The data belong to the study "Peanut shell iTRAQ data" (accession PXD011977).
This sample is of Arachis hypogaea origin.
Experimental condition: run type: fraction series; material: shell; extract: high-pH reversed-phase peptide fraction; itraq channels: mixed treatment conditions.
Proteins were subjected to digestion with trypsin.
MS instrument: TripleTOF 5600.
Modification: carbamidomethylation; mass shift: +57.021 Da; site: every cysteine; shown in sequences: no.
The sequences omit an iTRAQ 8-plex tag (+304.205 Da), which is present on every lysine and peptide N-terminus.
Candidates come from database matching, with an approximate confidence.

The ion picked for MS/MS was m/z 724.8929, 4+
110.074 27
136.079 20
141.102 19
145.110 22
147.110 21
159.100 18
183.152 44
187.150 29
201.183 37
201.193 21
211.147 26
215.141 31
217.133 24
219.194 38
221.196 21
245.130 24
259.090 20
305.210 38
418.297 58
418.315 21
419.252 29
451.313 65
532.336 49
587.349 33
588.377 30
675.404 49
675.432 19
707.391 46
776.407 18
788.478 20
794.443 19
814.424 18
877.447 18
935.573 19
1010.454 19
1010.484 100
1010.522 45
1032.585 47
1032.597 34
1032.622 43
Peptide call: ISSDSTDPLTIETSLPFISHK (highly likely, 90%)
Modifications: only the fixed ones
Chemical formula: C115[13C]14H210N30[15N]2O42
Mass error: -9.2 ppm
Cleavages seen: 9 of 20
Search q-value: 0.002
Protein match: Pyruvate dehydrogenase E1 component subunit alpha (Ahy_B05g078082, A0A444Z6A6)
Location: 29-49
Organism: Arachis hypogaea
Peptide ends: one end was not made by the enzyme
Order not fixed by the main ion series: S2-D4, S5-D7, P8-L15
Annotated peaks: 1010.48 -> b7 | 451.31 -> y1 | 418.30 -> b1 | 675.40 -> y3 | 707.39 -> b4 | 1032.62 -> y6 | 305.21 -> intact tag | 588.38 -> y2 | 110.07 -> immonium H | 788.48 -> y4 | 935.57 -> y5 | 877.45 -> b6-H2O | 776.41 -> b5-H2O